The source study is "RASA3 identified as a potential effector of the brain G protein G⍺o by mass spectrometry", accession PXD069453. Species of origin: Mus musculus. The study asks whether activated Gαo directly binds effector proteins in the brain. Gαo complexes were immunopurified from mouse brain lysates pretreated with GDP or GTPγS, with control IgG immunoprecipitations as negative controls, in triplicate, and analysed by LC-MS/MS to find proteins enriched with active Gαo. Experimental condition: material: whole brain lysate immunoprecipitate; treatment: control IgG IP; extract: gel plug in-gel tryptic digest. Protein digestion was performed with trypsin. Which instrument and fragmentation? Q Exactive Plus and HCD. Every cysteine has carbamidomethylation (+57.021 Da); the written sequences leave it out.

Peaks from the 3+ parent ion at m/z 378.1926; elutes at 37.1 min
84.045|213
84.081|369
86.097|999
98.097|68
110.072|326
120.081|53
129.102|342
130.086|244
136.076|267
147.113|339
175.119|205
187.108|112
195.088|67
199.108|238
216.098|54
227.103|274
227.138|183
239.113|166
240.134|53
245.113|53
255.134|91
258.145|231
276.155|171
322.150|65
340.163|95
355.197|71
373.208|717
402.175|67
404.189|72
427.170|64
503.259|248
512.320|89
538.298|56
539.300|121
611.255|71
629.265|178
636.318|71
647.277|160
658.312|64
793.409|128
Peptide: TTHYGSLPQ[Deamidated]K (99%)
Modifications: deamidation on Q9
Monoisotopic mass: 1131.5560 Da
Source protein: Myelin basic protein (Mbp, P04370)
Taxon: Mus musculus
Stretches of unproven order: T1-H3, Y4-S6
Peak identities:
84.081  immonium K-NH3
86.097  immonium L/I
110.072  immonium H
129.102  y1-H2O
130.086  y1-NH3
136.076  immonium Y
147.113  y1
187.108  y3²⁺
199.108  internal-PQ[Deamidated]-CO
227.103  internal-PQ[Deamidated]
239.113  internal-TH
258.145  y2-H2O
276.155  y2
322.150  b3-H2O
340.163  b3
355.197  y3-H2O
373.208  y3
402.175  internal-THY
629.265  b6-H2O
647.277  b6
793.409  y7